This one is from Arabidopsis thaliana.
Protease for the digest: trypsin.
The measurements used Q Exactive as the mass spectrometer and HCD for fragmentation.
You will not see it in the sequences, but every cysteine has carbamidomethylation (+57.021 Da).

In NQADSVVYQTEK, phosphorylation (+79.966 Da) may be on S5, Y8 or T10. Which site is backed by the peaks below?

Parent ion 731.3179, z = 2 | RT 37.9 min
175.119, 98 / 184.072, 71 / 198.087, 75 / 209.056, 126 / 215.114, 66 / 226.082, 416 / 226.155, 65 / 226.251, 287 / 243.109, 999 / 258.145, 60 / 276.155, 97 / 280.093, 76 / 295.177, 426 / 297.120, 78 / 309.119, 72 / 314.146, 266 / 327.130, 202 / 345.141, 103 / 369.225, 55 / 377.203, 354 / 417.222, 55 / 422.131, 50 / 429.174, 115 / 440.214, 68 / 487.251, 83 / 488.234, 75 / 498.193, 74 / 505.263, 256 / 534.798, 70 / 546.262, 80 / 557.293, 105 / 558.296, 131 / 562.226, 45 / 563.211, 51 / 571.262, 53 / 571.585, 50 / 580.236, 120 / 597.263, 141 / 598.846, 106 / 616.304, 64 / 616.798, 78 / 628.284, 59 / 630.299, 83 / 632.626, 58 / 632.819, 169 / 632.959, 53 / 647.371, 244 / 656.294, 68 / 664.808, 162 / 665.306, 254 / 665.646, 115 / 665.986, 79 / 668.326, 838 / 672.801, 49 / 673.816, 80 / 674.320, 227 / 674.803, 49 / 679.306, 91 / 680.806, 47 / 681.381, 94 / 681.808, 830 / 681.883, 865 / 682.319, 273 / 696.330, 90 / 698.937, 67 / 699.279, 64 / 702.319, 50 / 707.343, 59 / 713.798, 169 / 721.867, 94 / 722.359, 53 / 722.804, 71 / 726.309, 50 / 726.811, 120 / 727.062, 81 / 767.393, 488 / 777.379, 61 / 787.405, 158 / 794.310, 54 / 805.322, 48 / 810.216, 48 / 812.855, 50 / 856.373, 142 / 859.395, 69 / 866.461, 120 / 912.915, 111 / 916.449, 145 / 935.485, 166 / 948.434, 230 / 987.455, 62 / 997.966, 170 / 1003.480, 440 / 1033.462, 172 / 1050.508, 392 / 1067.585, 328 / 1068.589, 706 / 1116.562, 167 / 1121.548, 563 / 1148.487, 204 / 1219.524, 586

On the basis of y5 at 668.326, y6 at 767.393 and y7 at 866.461, the site that fits is S5, not Y8. Ion evidence (y3 at 377.203, y5 at 668.326 and y6 at 767.393) fits S5, not T10. The modification resides on S5; written in full, NQADS(+79.97)VVYQTEK.

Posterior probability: 0.99
Fragment annotation:
a2	215.114
b2-NH3	226.082
b2	243.109
y2-H2O	258.145
y2	276.155
b3-NH3	297.120
b3	314.146
y3	377.203
b4	429.174
y4-H2O	487.251
y4-NH3	488.234
b5-H3PO4	498.193
y4	505.263
b6-H3PO4	597.263
y5	668.326
b7-H3PO4	696.330
precursor-NH3 2+	722.804
y6	767.393
b7	794.310
b8-H3PO4	859.395
y7	866.461
y8-H3PO4	935.485
b9-H3PO4	987.455
y8	1033.462
y9-H3PO4	1050.508
y10-H3PO4	1121.548
y9	1148.487
y10	1219.524